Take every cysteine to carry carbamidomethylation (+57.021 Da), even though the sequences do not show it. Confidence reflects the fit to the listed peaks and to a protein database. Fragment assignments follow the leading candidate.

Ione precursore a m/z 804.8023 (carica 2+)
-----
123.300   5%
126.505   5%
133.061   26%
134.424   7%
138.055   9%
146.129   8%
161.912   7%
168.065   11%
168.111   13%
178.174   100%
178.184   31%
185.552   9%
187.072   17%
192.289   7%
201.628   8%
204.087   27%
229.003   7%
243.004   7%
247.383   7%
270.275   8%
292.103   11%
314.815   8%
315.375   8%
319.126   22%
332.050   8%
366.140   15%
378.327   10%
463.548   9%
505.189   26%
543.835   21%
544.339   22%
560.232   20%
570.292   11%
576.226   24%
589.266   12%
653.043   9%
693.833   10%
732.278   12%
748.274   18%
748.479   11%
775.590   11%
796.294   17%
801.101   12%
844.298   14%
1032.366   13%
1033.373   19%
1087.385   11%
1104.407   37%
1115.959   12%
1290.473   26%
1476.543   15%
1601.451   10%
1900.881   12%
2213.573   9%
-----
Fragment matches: 133.061 y1, 319.126 y3, 505.189 y5, 576.226 y6, 748.274 y8, 560.232 b5, 732.278 b7, 1033.373 b10, 1104.407 b11, 1290.473 b13, 1476.543 b15, 844.298 b8-17, 1087.385 b11-17
First choice: TSENQGDEGDAGEGEN (strong, 90%)
PTMs: none
Monoisotopic mass: 1607.5819 Da
Mass error: +5.0 ppm
Observed mass: 1607.590 Da
Stretches of unproven order: T1-Q5, G6-D7, G9-D10, G12-E13, G14-E15

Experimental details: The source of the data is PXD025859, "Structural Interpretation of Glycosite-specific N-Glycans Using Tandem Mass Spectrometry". Recorded for this sample: organism: Mus musculus; material: brain; treatment: hexosaminidase. Peptides were generated by digestion with trypsin. Fragmentation by HCD; spectra measured on Orbitrap Fusion Lumos.